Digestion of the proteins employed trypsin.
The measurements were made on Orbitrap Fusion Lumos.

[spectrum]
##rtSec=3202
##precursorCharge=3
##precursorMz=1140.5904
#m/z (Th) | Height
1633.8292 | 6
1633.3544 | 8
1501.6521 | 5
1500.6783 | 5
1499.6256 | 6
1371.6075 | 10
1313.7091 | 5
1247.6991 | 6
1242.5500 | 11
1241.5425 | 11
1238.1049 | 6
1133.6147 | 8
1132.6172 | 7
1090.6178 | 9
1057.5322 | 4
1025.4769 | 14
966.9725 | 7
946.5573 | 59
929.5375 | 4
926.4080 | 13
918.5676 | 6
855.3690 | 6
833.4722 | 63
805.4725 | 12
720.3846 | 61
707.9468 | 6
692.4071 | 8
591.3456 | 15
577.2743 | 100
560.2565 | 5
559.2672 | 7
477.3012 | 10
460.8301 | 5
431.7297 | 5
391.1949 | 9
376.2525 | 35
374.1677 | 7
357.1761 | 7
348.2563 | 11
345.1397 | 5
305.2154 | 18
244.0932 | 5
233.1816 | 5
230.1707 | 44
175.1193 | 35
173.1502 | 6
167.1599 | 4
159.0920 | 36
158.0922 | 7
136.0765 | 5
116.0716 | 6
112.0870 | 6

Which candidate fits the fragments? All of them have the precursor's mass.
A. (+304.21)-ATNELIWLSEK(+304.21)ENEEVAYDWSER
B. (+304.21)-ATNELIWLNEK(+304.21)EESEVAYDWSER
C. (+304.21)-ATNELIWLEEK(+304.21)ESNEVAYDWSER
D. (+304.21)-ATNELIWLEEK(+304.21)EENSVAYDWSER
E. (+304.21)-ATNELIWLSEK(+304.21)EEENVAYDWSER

Answer: B, (+304.21)-ATNELIWLNEK(+304.21)EESEVAYDWSER.

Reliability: 99%
Matched peaks:
- 112.0870: imm(R-NH3)
- 136.0765: imm(Y)
- 158.0922: y1-NH3
- 159.0920: imm(W)
- 175.1193: y1
- 244.0932: NE internal
- 305.2154: whole tag
- 345.1397: TNE internal
- 348.2563: a1
- 357.1761: NEL internal
- 374.1677: y3-NH3
- 376.2525: b1
- 391.1949: y3
- 477.3012: b2
- 559.2672: y4-H2O
- 560.2565: y4-NH3
- 577.2743: y4
- 591.3456: b3
- 720.3846: b4
- 805.4725: a5
- 833.4722: b5
- 855.3690: y6
- 926.4080: y7
- 929.5375: b6-NH3
- 946.5573: b6
- 1025.4769: y8
- 1132.6172: b7
- 1133.6147: b14^2
- 1241.5425: y10
- 1242.5500: y10 iso1
- 1499.6256: y12